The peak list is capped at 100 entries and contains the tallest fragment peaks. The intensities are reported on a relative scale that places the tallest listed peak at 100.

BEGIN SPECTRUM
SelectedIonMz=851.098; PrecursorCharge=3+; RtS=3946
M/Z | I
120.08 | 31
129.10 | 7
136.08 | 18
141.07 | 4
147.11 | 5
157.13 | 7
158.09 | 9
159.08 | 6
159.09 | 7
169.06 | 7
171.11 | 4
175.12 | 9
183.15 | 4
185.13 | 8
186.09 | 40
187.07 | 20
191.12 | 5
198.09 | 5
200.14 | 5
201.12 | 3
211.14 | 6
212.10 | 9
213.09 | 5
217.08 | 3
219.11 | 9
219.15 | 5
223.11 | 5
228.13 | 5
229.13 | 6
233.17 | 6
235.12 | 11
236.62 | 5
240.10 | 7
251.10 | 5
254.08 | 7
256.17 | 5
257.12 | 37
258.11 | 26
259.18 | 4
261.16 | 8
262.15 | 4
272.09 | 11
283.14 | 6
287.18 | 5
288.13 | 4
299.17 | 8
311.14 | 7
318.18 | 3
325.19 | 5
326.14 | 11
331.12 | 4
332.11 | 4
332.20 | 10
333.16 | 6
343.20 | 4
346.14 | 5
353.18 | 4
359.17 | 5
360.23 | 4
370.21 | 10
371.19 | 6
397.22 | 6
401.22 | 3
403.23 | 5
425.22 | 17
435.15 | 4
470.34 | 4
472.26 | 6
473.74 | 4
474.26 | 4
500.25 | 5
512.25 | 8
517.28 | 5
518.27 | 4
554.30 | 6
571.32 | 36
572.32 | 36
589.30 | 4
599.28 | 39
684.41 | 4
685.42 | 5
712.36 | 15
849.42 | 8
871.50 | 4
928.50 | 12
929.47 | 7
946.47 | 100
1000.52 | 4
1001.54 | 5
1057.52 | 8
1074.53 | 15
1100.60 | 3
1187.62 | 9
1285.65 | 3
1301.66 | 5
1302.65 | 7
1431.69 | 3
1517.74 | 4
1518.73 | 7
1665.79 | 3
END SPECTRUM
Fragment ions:
Imm-F	120.08
Imm-Y	136.08
int. AL-CO	157.13
a2	158.09
b2-NH3	169.06
int. LG	171.11
y1	175.12
int. AL	185.13
b2	186.09
int. FA-CO	191.12
int. IS	201.12
int. SE	217.08
int. FA	219.11
int. SY-CO	223.11
a3	229.13
int. LF-CO	233.17
int. PH	235.12
b3-NH3	240.10
int. SY	251.10
int. AAL	256.17
b3	257.12
int. LF	261.16
y2	262.15
int. LGQ	299.17
int. SEN[+0.9840]	332.11
int. ALF	332.20
int. GQF	333.16
b4-NH3	353.18
b4	370.21
int. AALF	403.23
y3	425.22
y8^2	473.74
b5-NH3	500.25
y4	512.25
b5	517.28
y5	599.28
y6	712.36
y7	849.42
y8	946.47
y9-NH3	1057.52
y9	1074.53
y10	1187.62
y11	1302.65
y12	1431.69
y13	1518.73
y14	1665.79
What it could be:
#1 NAALFALGQFSEN[+0.9840]LQPHISSYSR (55%)
#2 NAALFALGQFSENLQPHISSYSR via the M+1 peak (40%)

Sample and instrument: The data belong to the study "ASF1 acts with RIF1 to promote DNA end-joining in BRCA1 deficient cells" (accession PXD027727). Sampled organism(s): Homo sapiens. For digestion, trypsin was used. The measurements used Q Exactive HF as the mass spectrometer and HCD for fragmentation.